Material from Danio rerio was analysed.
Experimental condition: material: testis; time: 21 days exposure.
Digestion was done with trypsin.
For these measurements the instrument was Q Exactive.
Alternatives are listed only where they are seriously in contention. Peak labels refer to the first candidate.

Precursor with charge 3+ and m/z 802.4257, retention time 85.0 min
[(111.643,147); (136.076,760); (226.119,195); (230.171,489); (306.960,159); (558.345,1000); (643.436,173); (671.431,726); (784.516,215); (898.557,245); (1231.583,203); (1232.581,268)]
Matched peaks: 1231.583: y10; 558.345: b3 +[TMT6plex]-TNL; 671.431: b4 +I; 784.516: b5 +I; 898.557: b6 +N; 643.436: a4; 226.119: int. PQ; 136.076: imm(Y); 230.171: cleaved tag; 1232.581: y10 isotope
Peptide call: [TMT6plex]-TNLIINYLPQNMSQEELR (prob. 90%)
PTMs: a TMT 6/10/11-plex tag on the N-terminus; Molecular formula: C102[13C]4H174N27[15N]O33S; Monoisotopic mass: 2404.2623 Da; Precursor mass error: -2.9 ppm; Bond coverage: 5 of 17; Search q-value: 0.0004; Protein's organism: Danio rerio; Observed mass: 2404.255 Da